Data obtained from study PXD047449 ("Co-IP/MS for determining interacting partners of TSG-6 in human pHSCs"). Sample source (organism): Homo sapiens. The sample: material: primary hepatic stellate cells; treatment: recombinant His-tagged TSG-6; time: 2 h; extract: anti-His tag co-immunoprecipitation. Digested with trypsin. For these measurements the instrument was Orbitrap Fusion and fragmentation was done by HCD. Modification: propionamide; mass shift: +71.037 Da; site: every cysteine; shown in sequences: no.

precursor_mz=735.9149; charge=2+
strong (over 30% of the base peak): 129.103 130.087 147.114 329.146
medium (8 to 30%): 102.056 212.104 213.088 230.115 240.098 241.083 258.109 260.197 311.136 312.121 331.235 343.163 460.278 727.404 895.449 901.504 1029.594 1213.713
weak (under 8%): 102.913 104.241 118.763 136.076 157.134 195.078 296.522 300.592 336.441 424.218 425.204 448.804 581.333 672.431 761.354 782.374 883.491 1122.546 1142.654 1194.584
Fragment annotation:
147.114 y1 +K
260.197 y2 +L
331.235 y3 +A
460.278 y4 +E
672.431 y6 +LV
901.504 y8 +ND
1029.594 y9 +K
1213.713 y11 +AL
258.109 b2 +QE
329.146 b3 +A
129.103 y1-H2O
130.087 y1-NH3
883.491 y8-H2O
240.098 b2-H2O
241.083 b2-NH3
311.136 b3-H2O
312.121 b3-NH3
424.218 b4-H2O
425.204 b4-NH3
782.374 b7-NH3
895.449 b8-NH3
230.115 a2
727.404 precursor-NH3(2+)
343.163 internal-NDL
102.056 immonium E
Top hit: QEALKNDLVEALK - secure, 99%
Molecular formula: C64H111N17O22 | Precursor mass error: +4.3 ppm | Intensity explained: 83% | Bonds covered: 9 of 12 | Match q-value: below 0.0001